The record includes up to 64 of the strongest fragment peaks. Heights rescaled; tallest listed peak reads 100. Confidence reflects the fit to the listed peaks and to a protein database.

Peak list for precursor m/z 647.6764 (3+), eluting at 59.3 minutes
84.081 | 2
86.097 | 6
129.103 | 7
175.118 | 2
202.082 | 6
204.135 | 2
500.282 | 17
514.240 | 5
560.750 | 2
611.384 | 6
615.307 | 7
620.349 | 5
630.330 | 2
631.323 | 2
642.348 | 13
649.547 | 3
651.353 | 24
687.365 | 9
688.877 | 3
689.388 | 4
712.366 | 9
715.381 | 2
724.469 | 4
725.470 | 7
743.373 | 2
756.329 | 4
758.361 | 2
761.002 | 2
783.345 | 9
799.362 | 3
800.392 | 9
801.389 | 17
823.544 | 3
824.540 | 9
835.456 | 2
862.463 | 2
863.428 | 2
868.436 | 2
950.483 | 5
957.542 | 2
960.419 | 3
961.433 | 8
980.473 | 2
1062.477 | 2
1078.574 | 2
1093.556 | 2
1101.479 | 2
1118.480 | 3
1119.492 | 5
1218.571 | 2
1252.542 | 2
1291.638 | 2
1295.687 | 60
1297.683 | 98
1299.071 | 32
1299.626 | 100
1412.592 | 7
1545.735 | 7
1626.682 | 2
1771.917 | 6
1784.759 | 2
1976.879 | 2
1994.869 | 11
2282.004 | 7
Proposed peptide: GVNKVILVGTC(+57.02)GQDPEVR
Confidence: high, 90%
Could also be: none in contention
Calculated monoisotopic mass: 1940.0149 Da; Intensity explained: 15%; Bonds covered: 9 of 17; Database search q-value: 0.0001; Order not fixed by the main ion series: G1-I6, G9-T10, P15-V17
Annotation:
500.28 → y4
712.37 → b14-18^2
800.39 → y7
129.10 → a2
615.31 → y5
86.10 → immonium L/I
611.38 → b6
1119.49 → y10 13C
724.47 → b7
1118.48 → y10
823.54 → b8
960.42 → y8
743.37 → y6
84.08 → immonium K-17
1101.48 → y10-17
175.12 → y1

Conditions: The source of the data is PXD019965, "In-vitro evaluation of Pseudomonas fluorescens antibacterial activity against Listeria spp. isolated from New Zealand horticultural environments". Source organism: Pseudomonas fluorescens. Enzymatic digestion was performed using trypsin. The spectra were recorded on TripleTOF 6600.